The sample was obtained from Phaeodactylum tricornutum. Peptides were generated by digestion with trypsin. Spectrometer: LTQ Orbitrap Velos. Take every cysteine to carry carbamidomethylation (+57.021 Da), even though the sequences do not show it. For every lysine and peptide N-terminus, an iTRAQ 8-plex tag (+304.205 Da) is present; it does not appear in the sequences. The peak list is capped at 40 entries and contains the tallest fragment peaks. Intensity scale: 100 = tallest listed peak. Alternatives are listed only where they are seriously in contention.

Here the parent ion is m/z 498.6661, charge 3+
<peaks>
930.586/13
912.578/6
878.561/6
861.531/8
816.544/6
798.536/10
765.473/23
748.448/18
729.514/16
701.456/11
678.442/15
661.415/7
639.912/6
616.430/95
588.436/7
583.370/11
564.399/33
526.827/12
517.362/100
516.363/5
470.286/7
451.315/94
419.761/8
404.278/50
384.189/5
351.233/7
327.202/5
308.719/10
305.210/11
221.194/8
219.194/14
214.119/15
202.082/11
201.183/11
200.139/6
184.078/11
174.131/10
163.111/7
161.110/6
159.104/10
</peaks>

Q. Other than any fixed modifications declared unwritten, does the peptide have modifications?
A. No modification to report.

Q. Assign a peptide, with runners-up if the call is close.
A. VLVLSNLK
Reliability: 99%
Runners-up: none

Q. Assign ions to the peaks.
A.
int. SN	202.082
tag ion	305.210
b1	404.278
y1	451.315
b2	517.362
y2	564.399
a3	588.436
b3	616.430
y3-NH3	661.415
y3	678.442
b4	729.514
y4-NH3	748.448
y4	765.473
b5-H2O	798.536
b5	816.544
y5-NH3	861.531
y5	878.561
b6-H2O	912.578
b6	930.586